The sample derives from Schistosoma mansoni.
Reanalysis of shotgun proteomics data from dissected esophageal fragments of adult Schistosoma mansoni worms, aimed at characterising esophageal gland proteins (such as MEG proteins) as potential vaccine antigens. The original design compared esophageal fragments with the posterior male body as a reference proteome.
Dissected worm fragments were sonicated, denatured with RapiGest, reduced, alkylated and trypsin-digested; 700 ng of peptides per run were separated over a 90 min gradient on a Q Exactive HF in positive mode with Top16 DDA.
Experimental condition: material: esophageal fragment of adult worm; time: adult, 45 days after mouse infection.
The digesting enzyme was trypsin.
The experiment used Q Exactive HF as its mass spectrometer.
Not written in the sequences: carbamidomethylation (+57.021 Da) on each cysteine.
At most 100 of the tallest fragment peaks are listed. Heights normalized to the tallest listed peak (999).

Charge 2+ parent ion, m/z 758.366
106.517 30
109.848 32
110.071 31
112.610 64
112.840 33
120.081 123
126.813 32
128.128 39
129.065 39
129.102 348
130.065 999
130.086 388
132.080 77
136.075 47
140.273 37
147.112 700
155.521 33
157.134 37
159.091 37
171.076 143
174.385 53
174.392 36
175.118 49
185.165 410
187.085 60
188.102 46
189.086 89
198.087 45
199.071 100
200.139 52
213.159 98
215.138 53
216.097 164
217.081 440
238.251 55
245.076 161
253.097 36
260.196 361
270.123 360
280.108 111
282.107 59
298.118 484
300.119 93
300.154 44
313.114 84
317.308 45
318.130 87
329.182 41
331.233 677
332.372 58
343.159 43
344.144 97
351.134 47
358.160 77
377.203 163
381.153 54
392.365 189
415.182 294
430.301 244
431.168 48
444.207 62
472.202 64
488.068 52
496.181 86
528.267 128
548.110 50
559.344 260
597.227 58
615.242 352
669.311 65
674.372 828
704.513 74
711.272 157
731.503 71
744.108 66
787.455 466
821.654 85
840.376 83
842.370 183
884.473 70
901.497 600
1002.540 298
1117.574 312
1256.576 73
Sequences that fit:
  (-17.03)-QWTDTNIDEVAIK (firm, 99%)
Molecular formula: C67H102N16O24 | Order taken from the database: Q1-W2
Assigned peaks:
674.37: y6
147.11: y1
331.23: y3
901.50: y8
298.12: b2
787.46: y7
217.08: int. TD
130.09: y1-NH3
260.20: y2
270.12: a2
615.24: b5
129.10: y1-H2O
1117.57: y10
1002.54: y9
415.18: int. DEVA
559.34: y5
430.30: y4
842.37: b7
216.10: int. TN
245.08: int. DE
711.27: b6-H2O
280.11: b2-H2O
199.07: int. TD-H2O
344.14: int. DEV
300.12: int. TDT-H2O
189.09: int. TD-CO
318.13: int. TDT
496.18: b4-H2O
358.16: int. IDE
884.47: y8-NH3
472.20: int. NIDE
444.21: int. DTNI
597.23: b5-H2O
381.15: b3-H2O
188.10: int. TN-CO
198.09: int. TN-H2O
300.15: int. EVA
343.16: int. NID
329.18: int. TNI
159.09: imm(W)